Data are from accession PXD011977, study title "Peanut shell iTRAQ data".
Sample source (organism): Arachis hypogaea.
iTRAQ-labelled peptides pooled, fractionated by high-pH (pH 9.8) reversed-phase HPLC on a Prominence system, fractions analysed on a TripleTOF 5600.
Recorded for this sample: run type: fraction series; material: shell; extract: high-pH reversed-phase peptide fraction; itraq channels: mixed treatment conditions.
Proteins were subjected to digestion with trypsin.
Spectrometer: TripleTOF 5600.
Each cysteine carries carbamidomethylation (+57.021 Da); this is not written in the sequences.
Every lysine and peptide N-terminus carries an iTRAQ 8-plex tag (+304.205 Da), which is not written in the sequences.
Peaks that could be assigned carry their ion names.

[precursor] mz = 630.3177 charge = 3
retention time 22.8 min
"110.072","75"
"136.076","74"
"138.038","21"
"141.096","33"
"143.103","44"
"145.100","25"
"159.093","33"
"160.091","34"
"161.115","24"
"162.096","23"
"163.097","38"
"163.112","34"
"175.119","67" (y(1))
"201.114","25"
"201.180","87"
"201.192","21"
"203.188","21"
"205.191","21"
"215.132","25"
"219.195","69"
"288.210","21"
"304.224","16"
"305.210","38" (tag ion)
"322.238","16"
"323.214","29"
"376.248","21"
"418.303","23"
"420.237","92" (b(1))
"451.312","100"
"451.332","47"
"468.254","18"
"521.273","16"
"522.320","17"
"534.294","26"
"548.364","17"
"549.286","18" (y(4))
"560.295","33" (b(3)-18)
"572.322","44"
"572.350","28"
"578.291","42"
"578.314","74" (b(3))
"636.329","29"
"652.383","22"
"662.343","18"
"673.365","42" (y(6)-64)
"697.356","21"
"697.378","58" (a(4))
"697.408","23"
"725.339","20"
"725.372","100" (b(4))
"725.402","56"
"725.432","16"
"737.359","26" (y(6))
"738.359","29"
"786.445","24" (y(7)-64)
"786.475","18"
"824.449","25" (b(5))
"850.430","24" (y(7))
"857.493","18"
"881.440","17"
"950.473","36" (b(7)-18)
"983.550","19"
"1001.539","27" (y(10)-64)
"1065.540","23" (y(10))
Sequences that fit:
- DTGFVGSALTSNM[Oxidation]IR, probability 99%
PTMs: oxidation on M13
Chemical formula: C73[13C]7H133N22[15N]O27S
Precursor error: -18.7 ppm
Share of listed intensity explained: 32%
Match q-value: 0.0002
Order taken from the database: T2-G3, G6-A8, T10-S11, N12-I14